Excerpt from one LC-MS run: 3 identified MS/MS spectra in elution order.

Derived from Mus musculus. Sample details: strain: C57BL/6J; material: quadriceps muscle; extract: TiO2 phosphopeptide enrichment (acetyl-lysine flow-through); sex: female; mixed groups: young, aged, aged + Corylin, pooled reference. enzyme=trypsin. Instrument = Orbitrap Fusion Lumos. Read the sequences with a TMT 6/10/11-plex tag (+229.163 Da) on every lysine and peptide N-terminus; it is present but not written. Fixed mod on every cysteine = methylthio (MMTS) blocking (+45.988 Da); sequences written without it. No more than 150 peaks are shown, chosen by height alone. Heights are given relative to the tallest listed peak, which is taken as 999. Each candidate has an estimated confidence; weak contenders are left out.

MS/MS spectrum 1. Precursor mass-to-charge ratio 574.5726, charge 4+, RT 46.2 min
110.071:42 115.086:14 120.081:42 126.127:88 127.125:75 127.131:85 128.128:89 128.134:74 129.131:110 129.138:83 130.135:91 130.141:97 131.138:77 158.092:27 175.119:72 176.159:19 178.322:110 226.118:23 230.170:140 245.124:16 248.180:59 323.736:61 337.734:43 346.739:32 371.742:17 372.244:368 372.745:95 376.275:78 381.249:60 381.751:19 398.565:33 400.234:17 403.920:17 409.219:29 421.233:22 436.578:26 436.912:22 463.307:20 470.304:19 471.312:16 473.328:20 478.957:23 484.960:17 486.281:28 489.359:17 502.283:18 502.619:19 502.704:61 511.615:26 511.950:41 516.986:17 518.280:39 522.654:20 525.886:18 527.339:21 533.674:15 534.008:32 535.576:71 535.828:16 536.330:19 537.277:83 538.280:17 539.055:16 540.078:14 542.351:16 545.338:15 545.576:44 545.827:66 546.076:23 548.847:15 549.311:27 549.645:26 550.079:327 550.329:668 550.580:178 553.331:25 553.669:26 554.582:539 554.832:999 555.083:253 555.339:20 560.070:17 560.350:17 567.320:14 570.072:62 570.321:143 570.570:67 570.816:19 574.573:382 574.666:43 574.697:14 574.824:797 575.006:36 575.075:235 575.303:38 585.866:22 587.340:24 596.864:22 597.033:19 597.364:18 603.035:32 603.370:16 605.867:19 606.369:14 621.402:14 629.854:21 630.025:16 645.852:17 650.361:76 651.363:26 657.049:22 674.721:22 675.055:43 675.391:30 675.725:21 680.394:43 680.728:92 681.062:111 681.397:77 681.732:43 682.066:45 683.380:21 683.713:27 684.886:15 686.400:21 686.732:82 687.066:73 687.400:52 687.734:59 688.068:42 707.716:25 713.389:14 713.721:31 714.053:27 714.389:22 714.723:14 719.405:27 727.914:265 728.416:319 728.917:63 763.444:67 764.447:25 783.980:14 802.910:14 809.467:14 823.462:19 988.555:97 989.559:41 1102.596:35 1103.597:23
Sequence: SKS[Phospho]PVRNPQLIQFSR
Estimated confidence: highly likely
Alternative assignments: n/a
Mods: phosphorylation on S3 | Chemical formula: C93[13C]8H170N27[15N]2O29P | Explained intensity: 56% | Cleavages seen: 10 of 14 | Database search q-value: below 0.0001 | Taxon: Mus musculus | Precursor neutral mass: 2294.261 Da
Assigned peaks:
175.119	y1
409.219	y3
537.277	y4
650.361	y5
763.444	y6
988.555	y8
1102.596	y9
629.854	y10²⁺
727.914	y12²⁺
337.734	b2²⁺
421.233	b3²⁺
398.565	b6³⁺
436.578	b7³⁺
511.615	b9³⁺
823.462	b10²⁺
549.311	b10³⁺
158.092	y1-NH3
245.124	y2-NH3
719.405	y12-NH3²⁺
372.244	b3-H3PO4²⁺
470.304	b5-H3PO4²⁺
645.852	b7-NH3²⁺
550.079	precursor-H3PO4⁴⁺
570.072	precursor-H2O⁴⁺
570.321	precursor-NH3⁴⁺
574.573	precursor⁴⁺
120.081	Imm-F
230.170	cleaved tag
126.127	tag reporter
127.125	tag reporter
127.131	tag reporter
128.128	tag reporter
128.134	tag reporter
129.131	tag reporter
129.138	tag reporter
130.135	tag reporter
130.141	tag reporter
131.138	tag reporter
372.745	b3-H3PO4²⁺ M+1
436.912	b7³⁺ M+1
511.950	b9³⁺ M+1
538.280	y4 M+1
549.645	b10³⁺ M+1
550.329	precursor-H3PO4⁴⁺ M+1
550.580	precursor-H3PO4⁴⁺ M+2
570.570	precursor-NH3⁴⁺ M+1
570.816	precursor-NH3⁴⁺ M+2
574.824	precursor⁴⁺ M+1
575.075	precursor⁴⁺ M+2
651.363	y5 M+1
728.416	y12²⁺ M+1
728.917	y12²⁺ M+2
764.447	y6 M+1
989.559	y8 M+1
1103.597	y9 M+1

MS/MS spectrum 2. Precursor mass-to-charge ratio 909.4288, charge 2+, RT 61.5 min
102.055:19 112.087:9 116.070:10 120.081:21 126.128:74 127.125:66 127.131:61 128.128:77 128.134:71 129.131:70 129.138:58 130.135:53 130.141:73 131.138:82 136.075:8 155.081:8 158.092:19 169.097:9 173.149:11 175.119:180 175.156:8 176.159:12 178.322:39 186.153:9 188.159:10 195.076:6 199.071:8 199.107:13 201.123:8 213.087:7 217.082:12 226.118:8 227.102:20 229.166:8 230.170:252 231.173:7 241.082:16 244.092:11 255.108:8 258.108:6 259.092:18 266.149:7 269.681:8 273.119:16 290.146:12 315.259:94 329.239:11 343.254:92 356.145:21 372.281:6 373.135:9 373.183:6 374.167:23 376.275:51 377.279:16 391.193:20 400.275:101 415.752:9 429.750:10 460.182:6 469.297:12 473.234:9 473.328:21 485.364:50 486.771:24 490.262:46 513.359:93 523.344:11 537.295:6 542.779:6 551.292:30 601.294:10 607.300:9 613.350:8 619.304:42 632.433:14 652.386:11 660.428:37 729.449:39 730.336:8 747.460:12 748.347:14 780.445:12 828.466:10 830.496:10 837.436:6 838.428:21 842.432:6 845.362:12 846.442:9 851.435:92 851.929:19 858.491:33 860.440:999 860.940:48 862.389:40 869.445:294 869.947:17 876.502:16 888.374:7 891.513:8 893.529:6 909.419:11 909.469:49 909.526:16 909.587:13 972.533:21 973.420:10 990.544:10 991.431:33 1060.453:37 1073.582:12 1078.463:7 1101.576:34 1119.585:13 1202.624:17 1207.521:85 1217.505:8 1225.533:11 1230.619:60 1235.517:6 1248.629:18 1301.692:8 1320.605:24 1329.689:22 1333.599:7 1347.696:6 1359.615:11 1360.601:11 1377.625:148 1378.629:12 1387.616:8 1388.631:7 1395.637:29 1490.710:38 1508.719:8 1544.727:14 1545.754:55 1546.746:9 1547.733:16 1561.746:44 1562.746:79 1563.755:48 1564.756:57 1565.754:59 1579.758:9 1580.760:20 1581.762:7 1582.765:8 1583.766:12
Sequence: IGIFS[Phospho]ENEEVTDR
Estimated confidence: almost certain
Alternative assignments: n/a
Mods: phosphorylation on S5 | Chemical formula: C72[13C]4H122N18[15N]O30P | Explained intensity: 68% | Cleavages seen: 12 of 12 | Taxon: Mus musculus | Precursor neutral mass: 1816.843 Da
Assigned peaks:
175.119	y1
290.146	y2
391.193	y3
490.262	y4
619.304	y5
748.347	y6
862.389	y7
991.431	y8
343.254	b1
400.275	b2
513.359	b3
660.428	b4
158.092	y1-NH3
273.119	y2-NH3
373.183	y3-H2O
374.167	y3-NH3
473.234	y4-NH3
601.294	y5-H2O
730.336	y6-H2O
845.362	y7-NH3
973.420	y8-H2O
1060.453	y9-H3PO4
1207.521	y10-H3PO4
1320.605	y11-H3PO4
1377.625	y12-H3PO4
729.449	b5-H3PO4
858.491	b6-H3PO4
972.533	b7-H3PO4
1101.576	b8-H3PO4
1230.619	b9-H3PO4
1329.689	b10-H3PO4
1545.754	b12-H3PO4
315.259	a1
372.281	a2
485.364	a3
632.433	a4
860.440	precursor-H3PO4²⁺
199.071	internal TD-H2O
201.123	internal VT
217.082	internal TD
241.082	internal EE-H2O
244.092	internal EN
259.092	internal EE
373.135	internal ENE
102.055	Imm-E
112.087	Imm-R-NH3
120.081	Imm-F
230.170	cleaved tag
126.128	tag reporter
127.125	tag reporter
127.131	tag reporter
128.128	tag reporter
128.134	tag reporter
129.131	tag reporter
129.138	tag reporter
130.135	tag reporter
130.141	tag reporter
131.138	tag reporter
231.173	cleaved tag M+1
860.940	precursor-H3PO4²⁺ M+1
1378.629	y12-H3PO4 M+1
1546.746	b12-H3PO4 M+1

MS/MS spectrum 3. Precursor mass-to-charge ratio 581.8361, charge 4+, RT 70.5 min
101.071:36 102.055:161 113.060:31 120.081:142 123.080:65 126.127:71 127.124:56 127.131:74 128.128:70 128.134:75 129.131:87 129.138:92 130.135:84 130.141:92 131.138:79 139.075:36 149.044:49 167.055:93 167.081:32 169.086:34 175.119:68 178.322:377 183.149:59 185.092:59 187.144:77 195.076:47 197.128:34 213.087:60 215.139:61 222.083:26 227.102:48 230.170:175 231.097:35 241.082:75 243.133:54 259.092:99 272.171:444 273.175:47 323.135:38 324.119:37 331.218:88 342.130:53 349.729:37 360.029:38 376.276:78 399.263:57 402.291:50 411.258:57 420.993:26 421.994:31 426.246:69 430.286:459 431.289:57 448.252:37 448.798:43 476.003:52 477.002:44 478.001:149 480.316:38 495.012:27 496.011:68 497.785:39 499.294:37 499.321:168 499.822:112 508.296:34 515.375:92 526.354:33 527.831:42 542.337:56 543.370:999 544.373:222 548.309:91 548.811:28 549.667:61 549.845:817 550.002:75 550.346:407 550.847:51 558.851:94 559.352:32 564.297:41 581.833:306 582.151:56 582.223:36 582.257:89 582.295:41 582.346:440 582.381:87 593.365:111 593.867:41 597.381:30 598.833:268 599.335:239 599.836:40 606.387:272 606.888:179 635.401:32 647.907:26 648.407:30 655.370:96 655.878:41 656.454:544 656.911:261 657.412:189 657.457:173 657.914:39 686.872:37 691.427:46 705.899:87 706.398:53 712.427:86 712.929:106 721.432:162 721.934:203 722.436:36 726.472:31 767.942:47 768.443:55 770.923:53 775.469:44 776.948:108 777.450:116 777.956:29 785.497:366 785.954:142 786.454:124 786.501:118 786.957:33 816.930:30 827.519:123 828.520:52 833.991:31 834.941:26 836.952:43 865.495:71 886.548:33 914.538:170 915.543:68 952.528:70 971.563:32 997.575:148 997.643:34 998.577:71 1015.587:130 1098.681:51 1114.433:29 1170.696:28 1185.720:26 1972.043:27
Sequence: TVIIEETITTVVKS[Phospho]PR
Estimated confidence: almost certain
Alternative assignments: n/a
Mods: phosphorylation on S14 | Chemical formula: C95[13C]8H181N22[15N]2O33P | Explained intensity: 68% | Cleavages seen: 13 of 15 | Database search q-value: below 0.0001 | Precursor neutral mass: 2323.315 Da
Assigned peaks:
175.119	y1
272.171	y2
448.252	y5²⁺
497.785	y6²⁺
548.309	y7²⁺
598.833	y8²⁺
655.370	y9²⁺
705.899	y10²⁺
834.941	y12²⁺
331.218	b1
430.286	b2
543.370	b3
656.454	b4
785.497	b5
914.538	b6
1015.587	b7
349.729	y4-H3PO4²⁺
399.263	y5-H3PO4²⁺
448.798	y6-H3PO4²⁺
997.643	y7-H3PO4
499.321	y7-H3PO4²⁺
1098.681	y8-H3PO4
549.845	y8-H3PO4²⁺
606.387	y9-H3PO4²⁺
656.911	y10-H3PO4²⁺
721.432	y11-H3PO4²⁺
785.954	y12-H3PO4²⁺
402.291	a2
515.375	a3
886.548	a6
581.833	precursor⁴⁺
187.144	internal TI-CO
197.128	internal TI-H2O
213.087	internal ET-H2O
215.139	internal TI
231.097	internal ET
241.082	internal EE-H2O
243.133	internal IE
259.092	internal EE
102.055	Imm-E
230.170	cleaved tag
126.127	tag reporter
127.124	tag reporter
127.131	tag reporter
128.128	tag reporter
128.134	tag reporter
129.131	tag reporter
129.138	tag reporter
130.135	tag reporter
130.141	tag reporter
131.138	tag reporter
273.175	y2 M+1
431.289	b2 M+1
499.822	y7-H3PO4²⁺ M+1
544.373	b3 M+1
548.811	y7²⁺ M+1
550.346	y8-H3PO4²⁺ M+1
550.847	y8-H3PO4²⁺ M+2
599.335	y8²⁺ M+1
599.836	y8²⁺ M+2
606.888	y9-H3PO4²⁺ M+1
655.878	y9²⁺ M+1
657.412	y10-H3PO4²⁺ M+1
657.457	b4 M+1
657.914	y10-H3PO4²⁺ M+2
706.398	y10²⁺ M+1
721.934	y11-H3PO4²⁺ M+1
722.436	y11-H3PO4²⁺ M+2
786.454	y12-H3PO4²⁺ M+1
786.501	b5 M+1
786.957	y12-H3PO4²⁺ M+2
915.543	b6 M+1